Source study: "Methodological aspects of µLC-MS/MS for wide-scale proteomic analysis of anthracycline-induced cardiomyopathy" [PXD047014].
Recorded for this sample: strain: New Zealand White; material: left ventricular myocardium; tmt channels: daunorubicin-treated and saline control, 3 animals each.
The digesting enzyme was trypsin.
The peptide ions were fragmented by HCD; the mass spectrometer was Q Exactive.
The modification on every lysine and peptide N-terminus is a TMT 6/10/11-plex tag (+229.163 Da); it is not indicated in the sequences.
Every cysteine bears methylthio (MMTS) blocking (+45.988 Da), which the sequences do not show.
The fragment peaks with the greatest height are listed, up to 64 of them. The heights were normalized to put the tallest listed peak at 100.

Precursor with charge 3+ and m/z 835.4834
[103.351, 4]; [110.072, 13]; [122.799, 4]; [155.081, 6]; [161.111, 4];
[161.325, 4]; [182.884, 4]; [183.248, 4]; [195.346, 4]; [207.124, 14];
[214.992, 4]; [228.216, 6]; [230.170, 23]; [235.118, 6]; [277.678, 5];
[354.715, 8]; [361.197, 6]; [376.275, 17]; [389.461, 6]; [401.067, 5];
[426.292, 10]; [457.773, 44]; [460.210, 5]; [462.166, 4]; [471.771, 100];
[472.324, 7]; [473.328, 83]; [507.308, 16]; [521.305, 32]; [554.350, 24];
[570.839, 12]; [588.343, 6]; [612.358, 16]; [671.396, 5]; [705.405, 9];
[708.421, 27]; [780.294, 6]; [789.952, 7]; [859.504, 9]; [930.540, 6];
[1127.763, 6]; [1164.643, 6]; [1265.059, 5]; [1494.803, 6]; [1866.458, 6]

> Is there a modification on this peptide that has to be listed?
No, there is none to report.

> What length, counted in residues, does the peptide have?
20 residues in total.

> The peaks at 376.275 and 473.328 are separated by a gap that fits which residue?
The match is proline (P): gap 97.053, residue mass 97.053.

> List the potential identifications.
PVQPGPHVVTVSFAGDTIPK
Estimated confidence: 0.99

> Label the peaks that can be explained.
[(110.072, "imm(H)"), (155.081, "int PG"), (207.124, "int PH-28"), (230.170, "cleaved tag"), (235.118, "int PH"), (376.275, "y1"), (426.292, "b2"), (471.771, "b7^2+"), (473.328, "y2"), (521.305, "b8^2+"), (554.350, "b3"), (570.839, "b9^2+"), (612.358, "b10-18^2+"), (705.405, "b12-18^2+"), (708.421, "b5"), (859.504, "y6"), (930.540, "y7"), (1164.643, "y9")]

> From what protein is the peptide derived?
Filamin B (FLNB, A0A5F9CIE4), residues 420 to 439.

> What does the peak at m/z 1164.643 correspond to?
That peak, m/z 1164.643, is y9: the last 9 residues (SFAGDTIPK), charge 1+.

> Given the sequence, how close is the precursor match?
A theoretical m/z of 835.4808 puts the error at +3.2 ppm.